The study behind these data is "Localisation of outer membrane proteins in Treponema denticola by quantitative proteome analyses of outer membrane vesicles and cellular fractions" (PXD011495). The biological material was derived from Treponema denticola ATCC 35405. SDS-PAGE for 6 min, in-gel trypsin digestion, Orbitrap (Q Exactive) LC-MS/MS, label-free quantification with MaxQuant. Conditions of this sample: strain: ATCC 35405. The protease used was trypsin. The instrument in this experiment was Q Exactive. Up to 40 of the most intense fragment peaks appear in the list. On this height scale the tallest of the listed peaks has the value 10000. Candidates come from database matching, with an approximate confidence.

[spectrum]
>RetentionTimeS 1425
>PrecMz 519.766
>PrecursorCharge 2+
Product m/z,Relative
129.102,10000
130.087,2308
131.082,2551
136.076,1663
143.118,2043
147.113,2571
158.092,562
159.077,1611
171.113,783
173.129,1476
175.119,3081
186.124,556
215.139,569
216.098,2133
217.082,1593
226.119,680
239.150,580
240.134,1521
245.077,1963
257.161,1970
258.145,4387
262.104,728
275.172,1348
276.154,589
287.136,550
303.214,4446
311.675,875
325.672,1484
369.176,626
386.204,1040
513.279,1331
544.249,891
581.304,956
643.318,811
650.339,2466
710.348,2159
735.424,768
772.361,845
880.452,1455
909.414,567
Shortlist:
1. SAGIEYDKR	99%
Elemental formula: C44H71N13O16 | Theoretical neutral mass: 1037.5142 Da | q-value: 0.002 | Organism: Treponema denticola | Neutral mass: 1037.517 Da | Cleavage: one end was not made by the enzyme
Peak annotations: 175.119 [y1] | 303.214 [y2] | 581.304 [y4] | 710.348 [y5] | 880.452 [y7] | 159.077 [b2] | 216.098 [b3] | 158.092 [y1-NH3] | 131.082 [a2] | 136.076 [Imm-Y]